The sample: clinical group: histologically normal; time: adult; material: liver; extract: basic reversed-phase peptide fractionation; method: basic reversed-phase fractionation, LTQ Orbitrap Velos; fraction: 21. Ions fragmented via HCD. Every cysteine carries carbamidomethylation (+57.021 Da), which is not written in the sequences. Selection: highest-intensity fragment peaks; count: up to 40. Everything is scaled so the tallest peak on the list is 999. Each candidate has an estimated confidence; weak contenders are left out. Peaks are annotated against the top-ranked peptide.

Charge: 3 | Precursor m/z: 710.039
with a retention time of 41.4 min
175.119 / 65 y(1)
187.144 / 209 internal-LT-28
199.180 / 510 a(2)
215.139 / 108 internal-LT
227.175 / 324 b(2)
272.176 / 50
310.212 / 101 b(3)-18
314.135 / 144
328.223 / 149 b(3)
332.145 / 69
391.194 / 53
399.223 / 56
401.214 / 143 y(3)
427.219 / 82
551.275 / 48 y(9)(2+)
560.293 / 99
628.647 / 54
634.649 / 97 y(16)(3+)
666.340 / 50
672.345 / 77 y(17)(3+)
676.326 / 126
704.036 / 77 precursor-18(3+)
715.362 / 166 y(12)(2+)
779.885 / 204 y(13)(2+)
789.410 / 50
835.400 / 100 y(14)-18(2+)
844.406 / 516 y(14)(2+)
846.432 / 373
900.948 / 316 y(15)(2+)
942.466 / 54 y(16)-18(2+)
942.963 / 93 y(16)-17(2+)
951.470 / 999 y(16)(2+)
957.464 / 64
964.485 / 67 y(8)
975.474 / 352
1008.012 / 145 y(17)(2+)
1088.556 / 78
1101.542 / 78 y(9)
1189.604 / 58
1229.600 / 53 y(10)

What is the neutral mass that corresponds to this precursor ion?
M = (m/z − 1.00728) × 3 = 2127.095 Da.

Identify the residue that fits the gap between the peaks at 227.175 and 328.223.
The step is 101.048; threonine (T) has residue mass 101.048 and matches it.

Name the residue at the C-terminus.
Arginine, i.e. R.

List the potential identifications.
ILTIEESIQHNSSFKPER (very strong)